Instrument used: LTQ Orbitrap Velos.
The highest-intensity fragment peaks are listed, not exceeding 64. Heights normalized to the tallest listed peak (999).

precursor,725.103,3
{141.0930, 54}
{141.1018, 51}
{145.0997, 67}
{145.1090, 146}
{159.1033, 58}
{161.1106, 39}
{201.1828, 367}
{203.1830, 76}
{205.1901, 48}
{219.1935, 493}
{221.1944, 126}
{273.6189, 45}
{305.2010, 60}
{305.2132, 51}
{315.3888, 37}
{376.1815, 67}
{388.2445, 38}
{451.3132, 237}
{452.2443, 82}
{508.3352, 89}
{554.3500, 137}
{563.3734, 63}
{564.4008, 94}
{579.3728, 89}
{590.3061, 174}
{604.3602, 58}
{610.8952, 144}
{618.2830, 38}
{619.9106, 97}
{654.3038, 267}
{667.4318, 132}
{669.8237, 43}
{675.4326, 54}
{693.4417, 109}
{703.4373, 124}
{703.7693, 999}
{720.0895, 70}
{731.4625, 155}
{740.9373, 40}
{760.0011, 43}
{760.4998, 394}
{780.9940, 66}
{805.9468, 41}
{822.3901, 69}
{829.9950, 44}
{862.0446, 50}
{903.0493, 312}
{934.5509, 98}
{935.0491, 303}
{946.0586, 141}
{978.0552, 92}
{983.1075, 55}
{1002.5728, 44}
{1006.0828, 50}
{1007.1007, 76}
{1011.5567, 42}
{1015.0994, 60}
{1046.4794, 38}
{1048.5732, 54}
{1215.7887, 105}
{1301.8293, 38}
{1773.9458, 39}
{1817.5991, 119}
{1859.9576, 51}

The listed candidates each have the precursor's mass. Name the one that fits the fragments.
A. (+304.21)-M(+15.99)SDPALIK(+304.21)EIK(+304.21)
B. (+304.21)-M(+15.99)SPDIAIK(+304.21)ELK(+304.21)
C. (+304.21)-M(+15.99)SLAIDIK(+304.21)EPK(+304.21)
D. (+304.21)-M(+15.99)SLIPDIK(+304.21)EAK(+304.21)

Candidate A, (+304.21)-M(+15.99)SDPALIK(+304.21)EIK(+304.21).

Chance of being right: 99%
Interpreted peaks:
  703.7693 prec-CH4SO^3+
  760.4998 y8^2+
  654.3038 b3
  451.3132 y1
  590.3061 b3-CH4SO
  693.4417 y3
  619.9106 y5^2+
  564.4008 y2
  452.2443 b1
  822.3901 b5
  563.3734 y4^2+
  1048.5732 b7
  675.4326 y3-H2O
  305.2132 tag ion
  740.9373 b8^2+